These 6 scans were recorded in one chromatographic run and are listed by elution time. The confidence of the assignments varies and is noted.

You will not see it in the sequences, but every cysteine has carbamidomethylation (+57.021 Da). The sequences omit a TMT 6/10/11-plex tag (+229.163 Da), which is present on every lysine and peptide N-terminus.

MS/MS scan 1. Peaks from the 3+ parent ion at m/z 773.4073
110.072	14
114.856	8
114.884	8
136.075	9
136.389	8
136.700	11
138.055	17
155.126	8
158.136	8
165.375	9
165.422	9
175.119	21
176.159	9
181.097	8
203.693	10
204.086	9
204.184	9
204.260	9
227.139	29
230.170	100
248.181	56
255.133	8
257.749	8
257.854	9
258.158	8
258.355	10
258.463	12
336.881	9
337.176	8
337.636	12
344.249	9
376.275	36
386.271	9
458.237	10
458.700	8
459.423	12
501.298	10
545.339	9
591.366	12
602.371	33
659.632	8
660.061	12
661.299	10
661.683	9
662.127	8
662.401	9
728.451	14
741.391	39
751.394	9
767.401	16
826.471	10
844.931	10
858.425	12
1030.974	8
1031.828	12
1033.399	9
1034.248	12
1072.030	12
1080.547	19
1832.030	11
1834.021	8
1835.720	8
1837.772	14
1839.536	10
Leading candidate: RDECYFEKEPEK picked at isotope +1 (45%)
Marked peaks: 136.075 (imm. Y), 230.170 (tag ion), 376.275 (y1), 386.271 (b1), 501.298 (b2), 602.371 (y3), 767.401 (parent-NH3^3), 858.425 (b9^2)

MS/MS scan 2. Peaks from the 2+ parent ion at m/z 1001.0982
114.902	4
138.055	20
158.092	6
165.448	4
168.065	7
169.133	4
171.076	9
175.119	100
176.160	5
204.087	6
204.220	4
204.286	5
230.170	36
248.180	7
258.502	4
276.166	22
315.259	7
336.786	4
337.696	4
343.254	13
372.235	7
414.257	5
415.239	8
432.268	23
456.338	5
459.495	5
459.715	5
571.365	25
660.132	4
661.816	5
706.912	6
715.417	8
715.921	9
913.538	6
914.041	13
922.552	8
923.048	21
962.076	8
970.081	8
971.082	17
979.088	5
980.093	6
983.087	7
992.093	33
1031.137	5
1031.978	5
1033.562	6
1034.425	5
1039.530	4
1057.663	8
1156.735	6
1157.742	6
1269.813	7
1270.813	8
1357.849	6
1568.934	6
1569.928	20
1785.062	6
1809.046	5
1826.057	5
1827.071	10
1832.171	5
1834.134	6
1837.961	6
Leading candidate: LIDKEVISPDTRR picked at isotope +1 (99%)
PTMs: only the fixed ones
Share of listed intensity explained: 56%
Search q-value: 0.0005
Marked peaks: 158.092 (y1-NH3), 175.119 (y1), 230.170 (tag ion), 315.259 (a1), 343.254 (b1), 414.257 (y3-H2O), 415.239 (y3-NH3), 432.268 (y3), 456.338 (b2), 571.365 (b3), 706.912 (y10-NH3^2), 715.417 (y10^2), 715.921 (y10^2 isotope), 913.538 (b12^2), 914.041 (b12^2 isotope), 992.093 (parent-NH3^2), 1057.663 (b5), 1156.735 (b6), 1157.742 (b6 isotope), 1269.813 (b7), 1270.813 (b7 isotope), 1568.934 (b10), 1569.928 (b10 isotope), 1809.046 (b12-NH3)

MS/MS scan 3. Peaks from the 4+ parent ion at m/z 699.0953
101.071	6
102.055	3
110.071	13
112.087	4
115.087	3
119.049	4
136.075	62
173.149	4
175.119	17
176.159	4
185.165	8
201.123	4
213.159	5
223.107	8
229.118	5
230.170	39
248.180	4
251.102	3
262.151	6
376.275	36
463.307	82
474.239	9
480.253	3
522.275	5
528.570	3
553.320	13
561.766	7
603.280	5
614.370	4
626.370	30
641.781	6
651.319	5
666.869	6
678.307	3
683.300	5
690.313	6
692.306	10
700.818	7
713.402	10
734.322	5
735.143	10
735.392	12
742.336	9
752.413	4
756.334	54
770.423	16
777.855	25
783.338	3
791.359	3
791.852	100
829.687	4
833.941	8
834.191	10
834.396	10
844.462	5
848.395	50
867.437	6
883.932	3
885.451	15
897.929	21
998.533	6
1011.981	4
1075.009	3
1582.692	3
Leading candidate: YEEAERDCTQAIVLDGSYSK picked at isotope +1 (90%)
PTMs: only the fixed ones
Share of listed intensity explained: 74%
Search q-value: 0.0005
Marked peaks: 101.071 (imm. Q), 102.055 (imm. E), 112.087 (imm. R-NH3), 136.075 (imm. Y), 185.165 (int(IV-CO)), 201.123 (int(LD-CO)), 213.159 (int(IV)), 223.107 (int(SY-CO)), 229.118 (int(LD)), 230.170 (tag ion), 251.102 (int(SY)), 376.275 (y1), 463.307 (y2), 522.275 (b2), 561.766 (b7^2), 626.370 (y3), 641.781 (b8^2), 651.319 (b3), 683.300 (b9-H2O^2), 692.306 (b9^2), 713.402 (y4), 752.413 (y5-H2O), 756.334 (b10^2), 770.423 (y5), 783.338 (b11-NH3^2), 791.852 (b11^2), 848.395 (b12^2), 867.437 (y6-H2O), 885.451 (y6), 897.929 (b13^2), 998.533 (y7), 1011.981 (b15^2), 1075.009 (b17-H2O^2), 1582.692 (b11)

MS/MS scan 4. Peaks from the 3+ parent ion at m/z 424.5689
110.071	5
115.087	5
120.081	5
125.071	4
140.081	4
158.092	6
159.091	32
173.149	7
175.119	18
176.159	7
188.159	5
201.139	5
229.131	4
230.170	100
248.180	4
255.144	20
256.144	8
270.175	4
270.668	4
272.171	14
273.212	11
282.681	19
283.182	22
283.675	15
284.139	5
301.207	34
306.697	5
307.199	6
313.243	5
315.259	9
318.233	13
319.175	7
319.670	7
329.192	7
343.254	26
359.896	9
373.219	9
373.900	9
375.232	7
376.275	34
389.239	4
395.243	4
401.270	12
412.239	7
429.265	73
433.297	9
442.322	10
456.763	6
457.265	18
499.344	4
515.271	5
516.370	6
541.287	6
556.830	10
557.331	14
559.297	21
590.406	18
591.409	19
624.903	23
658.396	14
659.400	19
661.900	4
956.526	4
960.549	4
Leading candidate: AQPWWTPR picked at isotope +1 (99%)
PTMs: only the fixed ones
Share of listed intensity explained: 43%
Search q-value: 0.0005
Marked peaks: 158.092 (y1-NH3), 159.091 (imm. W), 175.119 (y1), 230.170 (tag ion), 255.144 (y2-NH3), 272.171 (y2), 273.212 (a1), 301.207 (b1), 373.219 (y3), 401.270 (a2), 412.239 (b2-NH3), 429.265 (b2), 541.287 (y4-H2O), 559.297 (y4)

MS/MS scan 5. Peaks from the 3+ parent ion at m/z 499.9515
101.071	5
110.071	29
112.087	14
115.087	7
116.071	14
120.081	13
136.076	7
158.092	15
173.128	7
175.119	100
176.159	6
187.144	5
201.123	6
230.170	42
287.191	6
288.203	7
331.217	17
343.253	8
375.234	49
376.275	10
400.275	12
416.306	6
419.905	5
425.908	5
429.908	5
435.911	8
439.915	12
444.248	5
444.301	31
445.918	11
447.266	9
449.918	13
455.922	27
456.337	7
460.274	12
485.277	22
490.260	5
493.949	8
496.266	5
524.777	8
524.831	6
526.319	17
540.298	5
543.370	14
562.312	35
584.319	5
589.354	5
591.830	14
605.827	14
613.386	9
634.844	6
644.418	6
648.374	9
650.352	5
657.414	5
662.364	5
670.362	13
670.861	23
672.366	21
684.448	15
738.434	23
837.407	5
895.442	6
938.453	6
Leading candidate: TIVTTLQDSIR, carrying a sodium ion in place of a proton (+21.982 Da) at an undetermined site (90%)
Marked peaks: 101.071 (imm. Q), 112.087 (imm. R-NH3), 158.092 (y1-NH3), 175.119 (y1), 230.170 (tag ion), 288.203 (y2), 331.217 (b1), 375.234 (y3), 416.306 (a2), 444.248 (int(TTLQ)), 444.301 (b2), 493.949 (parent-H2O^3), 543.370 (b3), 584.319 (y10^2), 644.418 (b4), 837.407 (y7-NH3), 938.453 (y8-NH3)

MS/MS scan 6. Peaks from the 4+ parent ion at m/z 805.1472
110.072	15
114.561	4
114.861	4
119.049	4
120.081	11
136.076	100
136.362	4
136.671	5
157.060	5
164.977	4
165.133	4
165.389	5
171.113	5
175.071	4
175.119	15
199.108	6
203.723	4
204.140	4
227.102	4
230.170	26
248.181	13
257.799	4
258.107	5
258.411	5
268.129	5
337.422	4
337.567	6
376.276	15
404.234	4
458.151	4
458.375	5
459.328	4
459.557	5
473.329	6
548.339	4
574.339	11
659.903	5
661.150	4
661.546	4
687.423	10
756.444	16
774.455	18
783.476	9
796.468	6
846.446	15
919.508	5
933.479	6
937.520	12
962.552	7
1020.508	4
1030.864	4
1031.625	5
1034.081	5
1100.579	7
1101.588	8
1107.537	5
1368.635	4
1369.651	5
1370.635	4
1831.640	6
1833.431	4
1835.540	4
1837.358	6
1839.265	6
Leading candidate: SSLGLSYYPTSSTSSVSSSSSSPSSWLTR picked at isotope +3 (90%)
PTMs: only the fixed ones
Share of listed intensity explained: 54%
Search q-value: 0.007
Marked peaks: 136.076 (imm. Y), 157.060 (int(SS-H2O)), 171.113 (int(LG)), 175.071 (int(SS)), 175.119 (y1), 199.108 (int(PT)), 230.170 (tag ion), 404.234 (b2), 574.339 (b4), 687.423 (b5), 756.444 (b6-H2O), 774.455 (b6), 846.446 (y7), 919.508 (b7-H2O), 933.479 (y8), 937.520 (b7), 1020.508 (y9), 1100.579 (b8), 1101.588 (b8 isotope), 1107.537 (y10), 1368.635 (y13)

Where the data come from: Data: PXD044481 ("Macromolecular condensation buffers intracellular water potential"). Sample origin: Mus musculus. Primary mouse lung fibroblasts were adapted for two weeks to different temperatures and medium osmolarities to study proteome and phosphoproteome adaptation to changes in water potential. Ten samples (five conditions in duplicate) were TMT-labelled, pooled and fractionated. Experimental condition: material: primary lung fibroblasts; tmt channels: control, hypoosmotic, hyperosmotic, low temperature, high temperature (duplicates) mixed in one run. Peptides were produced with trypsin as the protease. The instrument in this experiment was Q Exactive; ions were fragmented by HCD.